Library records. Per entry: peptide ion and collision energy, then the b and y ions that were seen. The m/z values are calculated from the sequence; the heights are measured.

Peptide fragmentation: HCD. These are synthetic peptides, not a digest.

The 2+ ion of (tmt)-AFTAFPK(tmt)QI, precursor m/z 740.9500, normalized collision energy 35
301.207:470 (b1)
448.276:340 (b2)
549.323:260 (b3)
611.373:250 (b7^2+)
617.418:80 (y3)
620.361:500 (b4)
675.403:310 (b8^2+)
714.471:999 (y4)
767.429:549 (b5)
861.540:240 (y5)
932.577:140 (y6)
1033.624:140 (y7)
1180.693:120 (y8)

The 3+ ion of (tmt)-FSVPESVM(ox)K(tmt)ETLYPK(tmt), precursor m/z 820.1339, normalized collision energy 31
376.276:250 (y1)
377.239:250 (b1)
464.271:375 (b2)
473.328:999 (y2)
563.339:874 (b3)
636.392:375 (y3)
668.916:125 (y7^2+)
749.476:250 (y4)
789.434:250 (b5)
804.939:250 (b10^2+)
835.484:125 (y10^2+)
850.524:250 (y5)
855.463:125 (b11^2+)
912.005:250 (b12^2+)
948.531:874 (y12^2+)
979.566:250 (y6)
993.537:624 (b13^2+)
998.065:125 (y13^2+)
1041.582:375 (y14^2+)
1042.063:250 (b14^2+)

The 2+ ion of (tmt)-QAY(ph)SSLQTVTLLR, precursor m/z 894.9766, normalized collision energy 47
175.119:999 (y1)
288.203:130 (y2)
358.229:639 (b1)
401.287:200 (y3)
429.266:440 (b2)
472.300:40 (y8^2+)
502.335:100 (y4)
601.403:90 (y5)
672.296:180 (b3)
759.328:100 (b4)
846.360:230 (b5)
959.444:110 (b6)
1087.502:60 (b7)

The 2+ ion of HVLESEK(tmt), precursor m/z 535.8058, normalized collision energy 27
237.135:829 (b2)
350.219:120 (b3)
376.276:70 (y1)
467.276:20 (y6^2+)
479.261:110 (b4)
505.318:60 (y2)
592.350:180 (y3)
721.393:230 (y4)
834.477:999 (y5)
933.545:130 (y6)

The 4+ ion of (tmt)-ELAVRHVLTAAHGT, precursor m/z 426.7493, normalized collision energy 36
120.066:80 (y1)
177.087:30 (y2)
312.526:90 (b6^3+)
314.146:280 (y3)
359.213:130 (b1)
383.243:20 (b8^3+)
385.183:100 (y4)
399.755:749 (b5^2+)
456.220:100 (y5)
468.285:999 (b6^2+)
472.297:100 (b2)
517.819:490 (b7^2+)
543.334:140 (b3)
557.268:170 (y6)
574.361:60 (b8^2+)
624.885:80 (b9^2+)
642.402:80 (b4)
660.404:120 (b10^2+)
670.352:20 (y7)
695.922:20 (b11^2+)
798.503:120 (b5)
935.562:20 (b6)

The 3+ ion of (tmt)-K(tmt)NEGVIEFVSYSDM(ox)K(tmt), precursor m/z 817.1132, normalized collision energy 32
376.276:353 (y1)
415.760:59 (b3^2+)
444.271:59 (b4^2+)
493.805:294 (b5^2+)
523.311:118 (y2)
550.347:353 (b6^2+)
614.869:999 (b7^2+)
638.338:59 (y3)
688.403:823 (b8^2+)
725.370:176 (y4)
737.937:470 (b9^2+)
781.453:294 (b10^2+)
888.433:118 (y5)
906.501:59 (b12^2+)
964.014:59 (b13^2+)
975.465:235 (y6)
986.604:59 (b5)
1074.534:59 (y7)
1099.688:59 (b6)
1228.730:59 (b7)

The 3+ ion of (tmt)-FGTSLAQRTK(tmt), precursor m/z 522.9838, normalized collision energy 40
317.216:42 (y3^2+)
376.276:562 (y1)
377.239:146 (b1)
381.245:21 (y4^2+)
416.764:62 (y5^2+)
434.260:125 (b2)
473.306:42 (y6^2+)
477.323:728 (y2)
535.308:250 (b3)
545.814:104 (b8^2+)
567.346:62 (y8^2+)
595.856:333 (y9^2+)
622.340:999 (b4)
735.424:520 (b5)
806.461:333 (b6)
832.520:83 (y5)
934.520:83 (b7)
945.604:42 (y6)
1032.636:104 (y7)
1190.705:104 (y9)

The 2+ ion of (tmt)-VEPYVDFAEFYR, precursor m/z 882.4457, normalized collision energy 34
175.119:220 (y1)
329.239:539 (b1)
338.182:60 (y2)
458.281:999 (b2)
485.251:250 (y3)
555.334:40 (b3)
614.293:30 (y4)
685.330:40 (y5)
718.397:130 (b4)
817.466:110 (b5)
832.399:709 (y6)
932.493:509 (b6)
947.426:90 (y7)
1046.494:40 (y8)
1079.561:60 (b7)
1150.598:50 (b8)
1209.557:20 (y9)
1279.641:100 (b9)
1306.610:410 (y10)
1426.709:30 (b10)
1435.653:140 (y11)
1589.773:20 (b11)

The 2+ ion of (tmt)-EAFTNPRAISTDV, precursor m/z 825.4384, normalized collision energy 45
118.086:30 (y1)
233.113:140 (y2)
359.213:939 (b1)
421.193:30 (y4)
430.250:709 (b2)
523.285:180 (b7^2+)
558.804:20 (b8^2+)
577.318:659 (b3)
615.346:20 (b9^2+)
678.366:539 (b4)
709.385:10 (b11^2+)
761.415:20 (y7)
766.899:40 (b12^2+)
792.409:999 (b5)
858.468:190 (y8)
889.462:80 (b6)
972.511:60 (y9)
1045.563:30 (b7)
1073.559:60 (y10)
1220.627:60 (y11)
1291.664:110 (y12)

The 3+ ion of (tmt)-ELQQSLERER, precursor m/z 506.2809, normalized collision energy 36
175.119:819 (y1)
230.635:500 (y3^2+)
295.156:40 (y4^2+)
304.162:160 (y2)
351.698:90 (y5^2+)
359.213:559 (b1)
395.214:110 (y6^2+)
459.244:70 (y7^2+)
460.263:100 (y3)
472.297:999 (b2)
523.273:110 (y8^2+)
579.815:490 (y9^2+)
589.305:80 (y4)
600.355:899 (b3)
607.341:230 (b8^2+)
671.862:490 (b9^2+)
702.389:80 (y5)
728.414:220 (b4)
789.421:120 (y6)
815.446:210 (b5)
917.480:60 (y7)
928.530:50 (b6)
1045.538:20 (y8)
1057.573:140 (b7)
1158.623:30 (y9)

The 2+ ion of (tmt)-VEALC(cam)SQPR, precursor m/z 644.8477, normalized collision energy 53
175.119:490 (y1)
272.172:350 (y2)
329.239:460 (b1)
400.230:30 (y3)
458.281:999 (b2)
487.262:40 (y4)
529.318:769 (b3)
642.402:160 (b4)
647.293:20 (y5)
802.433:20 (b5)
831.414:20 (y7)

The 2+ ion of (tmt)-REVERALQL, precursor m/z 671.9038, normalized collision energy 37
132.102:83 (y1)
260.160:239 (y2)
372.216:73 (b4^2+)
386.271:468 (b1)
450.267:718 (b5^2+)
485.785:229 (b6^2+)
515.314:239 (b2)
542.327:728 (b7^2+)
600.383:416 (y5)
606.357:999 (b8^2+)
614.382:114 (b3)
729.425:114 (y6)
743.425:364 (b4)
828.494:333 (y7)
957.536:562 (y8)